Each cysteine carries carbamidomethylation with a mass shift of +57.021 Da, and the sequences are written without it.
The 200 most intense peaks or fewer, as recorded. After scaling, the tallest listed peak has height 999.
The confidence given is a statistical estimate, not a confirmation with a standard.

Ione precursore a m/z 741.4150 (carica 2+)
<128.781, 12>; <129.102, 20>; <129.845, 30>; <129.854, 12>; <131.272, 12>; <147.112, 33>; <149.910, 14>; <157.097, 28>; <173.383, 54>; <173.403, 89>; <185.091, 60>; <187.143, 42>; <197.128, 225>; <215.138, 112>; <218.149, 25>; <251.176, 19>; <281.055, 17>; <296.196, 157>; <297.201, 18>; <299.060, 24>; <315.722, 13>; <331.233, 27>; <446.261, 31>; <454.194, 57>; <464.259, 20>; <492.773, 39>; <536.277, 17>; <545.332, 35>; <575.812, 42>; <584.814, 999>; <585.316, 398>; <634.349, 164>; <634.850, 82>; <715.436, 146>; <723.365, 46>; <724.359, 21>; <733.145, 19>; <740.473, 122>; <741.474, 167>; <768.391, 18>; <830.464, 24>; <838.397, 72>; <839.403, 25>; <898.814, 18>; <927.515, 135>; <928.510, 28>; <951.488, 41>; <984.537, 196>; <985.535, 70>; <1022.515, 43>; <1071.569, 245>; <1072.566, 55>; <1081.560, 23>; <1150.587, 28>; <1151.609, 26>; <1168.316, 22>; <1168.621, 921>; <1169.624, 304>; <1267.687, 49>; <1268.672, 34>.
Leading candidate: ITVPSGPDGLVDLAK
How sure: 99%
Mods: none | Theoretical neutral mass: 1480.8137 Da | Bond coverage: 12 of 14 | Taxon: Ferrimicrobium acidiphilum | Neutral mass: 1480.815 Da | Residues whose order the peaks leave open: I1-T2, G9-L10
Peak labels: 129.102 (y1-H2O), 147.112 (y1), 157.097 (int. PS-CO), 185.091 (int. PS), 187.143 (a2), 197.128 (b2-H2O), 215.138 (b2), 218.149 (y2), 296.196 (b3-H2O), 297.201 (b3-H2O isotope), 331.233 (y3), 446.261 (y4), 454.194 (int. PSGPD), 464.259 (y9++), 492.773 (y10++), 545.332 (y5), 575.812 (y12-H2O++), 584.814 (y12++), 585.316 (y12++ isotope), 634.349 (y13++), 634.850 (y13++ isotope), 715.436 (y7), 830.464 (y8), 927.515 (y9), 928.510 (y9 isotope), 984.537 (y10), 985.535 (y10 isotope), 1071.569 (y11), 1072.566 (y11 isotope), 1151.609 (b12), 1168.621 (y12), 1169.624 (y12 isotope), 1267.687 (y13)

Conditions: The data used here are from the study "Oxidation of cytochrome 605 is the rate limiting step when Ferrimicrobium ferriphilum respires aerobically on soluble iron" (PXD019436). Species: Ferrimicrobium acidiphilum DSM 19497. Protease used: trypsin. Instrument: Orbitrap Fusion, HCD.